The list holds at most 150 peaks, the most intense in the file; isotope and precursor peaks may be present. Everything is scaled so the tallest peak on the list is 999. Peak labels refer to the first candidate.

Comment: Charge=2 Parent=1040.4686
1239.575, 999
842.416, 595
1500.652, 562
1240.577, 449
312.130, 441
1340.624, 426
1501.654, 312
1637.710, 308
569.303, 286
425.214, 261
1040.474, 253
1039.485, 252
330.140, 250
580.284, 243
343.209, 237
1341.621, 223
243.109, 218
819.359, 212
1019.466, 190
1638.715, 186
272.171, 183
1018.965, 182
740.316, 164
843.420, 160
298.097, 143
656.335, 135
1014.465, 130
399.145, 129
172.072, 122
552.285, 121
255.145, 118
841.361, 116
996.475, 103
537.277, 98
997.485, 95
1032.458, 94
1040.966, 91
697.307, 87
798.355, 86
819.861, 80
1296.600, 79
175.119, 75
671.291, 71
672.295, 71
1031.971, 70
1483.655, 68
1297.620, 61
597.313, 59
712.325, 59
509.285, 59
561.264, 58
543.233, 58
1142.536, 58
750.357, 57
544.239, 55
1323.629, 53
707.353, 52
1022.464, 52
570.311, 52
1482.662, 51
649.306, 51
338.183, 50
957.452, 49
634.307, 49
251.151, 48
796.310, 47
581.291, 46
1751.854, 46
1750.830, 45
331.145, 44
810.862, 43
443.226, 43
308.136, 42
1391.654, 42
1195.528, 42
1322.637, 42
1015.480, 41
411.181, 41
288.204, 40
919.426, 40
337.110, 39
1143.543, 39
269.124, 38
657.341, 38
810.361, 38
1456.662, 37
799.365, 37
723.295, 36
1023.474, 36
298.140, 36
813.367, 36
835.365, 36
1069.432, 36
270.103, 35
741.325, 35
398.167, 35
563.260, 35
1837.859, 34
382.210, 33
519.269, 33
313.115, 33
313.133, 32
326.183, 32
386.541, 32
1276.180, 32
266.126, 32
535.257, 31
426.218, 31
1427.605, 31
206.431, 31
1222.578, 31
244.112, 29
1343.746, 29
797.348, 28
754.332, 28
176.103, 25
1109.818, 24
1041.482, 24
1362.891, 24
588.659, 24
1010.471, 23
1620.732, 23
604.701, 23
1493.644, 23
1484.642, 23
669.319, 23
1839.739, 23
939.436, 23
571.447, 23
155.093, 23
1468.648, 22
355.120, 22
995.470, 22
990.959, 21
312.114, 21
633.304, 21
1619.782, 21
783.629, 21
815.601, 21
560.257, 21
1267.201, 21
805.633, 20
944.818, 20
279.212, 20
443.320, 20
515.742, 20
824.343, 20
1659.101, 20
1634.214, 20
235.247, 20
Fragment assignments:
175.119	y1
272.171	y2
343.209	y3
569.303	y5
656.335	y6
842.416	y7
1014.465	y9
1239.575	y11
1340.624	y12
1500.652	y13
1637.710	y14
819.359	y14 2+
919.426	y16 2+
172.072	b2
243.109	b3
330.140	b4
443.226	b5
580.284	b6
740.316	b7
841.361	b8
255.145	y2-NH3
326.183	y3-NH3
939.436	y8-H2O
810.361	y14-H2O 2+
312.130	b4-H2O
425.214	b5-H2O
552.285	a6
813.367	a8
1040.474	parent 2+
251.151	internal LH
270.103	internal HC(cam)-CO
298.097	internal HC(cam)
298.140	internal PEA
338.183	internal SLH
398.167	internal PQGD
399.145	internal HC(cam)T
411.181	internal LHC(cam)
244.112	b3 13C
313.133	b4-H2O 13C
331.145	b4 13C
426.218	b5-H2O 13C
570.311	y5 13C
581.291	b6 13C
657.341	y6 13C
741.325	b7 13C
810.862	y14-H2O 2+ 13C
819.861	y14 2+ 13C
843.420	y7 13C
1240.577	y11 13C
1341.621	y12 13C
1501.654	y13 13C
1638.715	y14 13C
Proposed peptide: (carb)-GAASLHC(cam)TPQGDWSPEAPR [secure, 99%]
Theoretical neutral mass: 2078.9228 Da
Mass error: -0.1 ppm
Intensity explained: 67%
Neutral mass: 2078.923 Da

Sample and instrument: The sample was sourced from Homo sapiens. enzyme=trypsin. Fragmentation method: HCD.